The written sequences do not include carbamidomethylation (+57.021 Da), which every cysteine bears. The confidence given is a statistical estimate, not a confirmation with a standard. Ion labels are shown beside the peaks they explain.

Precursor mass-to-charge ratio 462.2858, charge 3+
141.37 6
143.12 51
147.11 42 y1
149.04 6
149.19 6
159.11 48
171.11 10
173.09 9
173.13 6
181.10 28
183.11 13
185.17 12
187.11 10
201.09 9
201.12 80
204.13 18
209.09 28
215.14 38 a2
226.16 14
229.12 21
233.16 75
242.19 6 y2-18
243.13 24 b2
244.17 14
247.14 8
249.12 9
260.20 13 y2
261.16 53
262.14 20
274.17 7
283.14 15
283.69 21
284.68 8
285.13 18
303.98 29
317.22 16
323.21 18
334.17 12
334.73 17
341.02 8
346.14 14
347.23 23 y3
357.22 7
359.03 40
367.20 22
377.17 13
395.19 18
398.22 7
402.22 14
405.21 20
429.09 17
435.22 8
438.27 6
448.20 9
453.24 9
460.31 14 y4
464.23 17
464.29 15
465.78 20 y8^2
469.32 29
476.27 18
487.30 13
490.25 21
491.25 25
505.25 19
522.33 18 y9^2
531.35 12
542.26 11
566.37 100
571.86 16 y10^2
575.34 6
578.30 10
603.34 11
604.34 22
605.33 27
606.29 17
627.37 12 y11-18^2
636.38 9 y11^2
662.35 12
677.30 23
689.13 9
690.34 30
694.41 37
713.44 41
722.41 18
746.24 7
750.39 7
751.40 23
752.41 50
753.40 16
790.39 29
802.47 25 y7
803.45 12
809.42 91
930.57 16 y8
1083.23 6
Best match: LEVLKNDLISIK [0.90]
Modifications: none; Monoisotopic mass: 1383.8337 Da; Error: +1.3 ppm; Protein's organism: Bos taurus; Stretches of unproven order: N6-L8

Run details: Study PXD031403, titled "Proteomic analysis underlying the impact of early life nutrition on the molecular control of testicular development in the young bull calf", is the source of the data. The biological material was derived from Bos taurus. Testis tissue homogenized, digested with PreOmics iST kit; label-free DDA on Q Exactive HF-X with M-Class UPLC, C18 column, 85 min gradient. The sample: material: testes parenchyma. Cleavage enzyme: trypsin. Fragmentation mode: HCD.